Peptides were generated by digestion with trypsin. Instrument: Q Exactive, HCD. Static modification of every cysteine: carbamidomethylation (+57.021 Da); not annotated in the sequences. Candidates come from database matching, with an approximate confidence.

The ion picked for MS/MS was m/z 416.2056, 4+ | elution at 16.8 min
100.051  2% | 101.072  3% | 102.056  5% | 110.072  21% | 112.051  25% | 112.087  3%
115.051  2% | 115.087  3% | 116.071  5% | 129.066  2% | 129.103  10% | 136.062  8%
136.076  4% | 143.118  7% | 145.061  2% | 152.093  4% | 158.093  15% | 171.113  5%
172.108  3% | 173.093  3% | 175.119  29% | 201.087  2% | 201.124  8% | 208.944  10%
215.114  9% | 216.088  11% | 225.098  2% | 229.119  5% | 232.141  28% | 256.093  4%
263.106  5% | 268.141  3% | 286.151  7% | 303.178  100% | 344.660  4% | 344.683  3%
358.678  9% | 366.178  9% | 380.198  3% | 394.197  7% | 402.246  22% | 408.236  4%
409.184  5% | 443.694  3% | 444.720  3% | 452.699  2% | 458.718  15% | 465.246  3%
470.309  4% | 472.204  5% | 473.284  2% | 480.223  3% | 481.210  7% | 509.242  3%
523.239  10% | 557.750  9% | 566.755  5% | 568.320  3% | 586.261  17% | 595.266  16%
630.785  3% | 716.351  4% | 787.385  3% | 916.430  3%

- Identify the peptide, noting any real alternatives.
  VEHVNHAEESGAVAGR
Confidence in the match: very strong

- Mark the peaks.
  internal-GA-28 = 101.072, imm(E) = 102.056, imm(H) = 110.072, imm(R-17) = 112.087, internal-GA = 129.066, internal-AV-28 = 143.118, internal-SG = 145.061, y3^2 = 152.093, y1-17 = 158.093, internal-AV = 171.113, internal-AE-28 = 173.093, y1 = 175.119, internal-AE = 201.087, a2 = 201.124, y2-17 = 215.114, b2 = 229.119, y2 = 232.141, y3-17 = 286.151, y3 = 303.178, b6^2 = 358.678, b3 = 366.178, b7^2 = 394.197, y4 = 402.246, b8^2 = 458.718, b4 = 465.246, y5 = 473.284, internal-EHVN = 480.223, b9^2 = 523.239, b10-18^2 = 557.750, b10^2 = 566.755, b11-18^2 = 586.261, b11^2 = 595.266, b12^2 = 630.785, b6 = 716.351, b7 = 787.385, b8 = 916.430

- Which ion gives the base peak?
  mz=303.178; ion=y3; description=the last 3 residues (AGR), charge 1+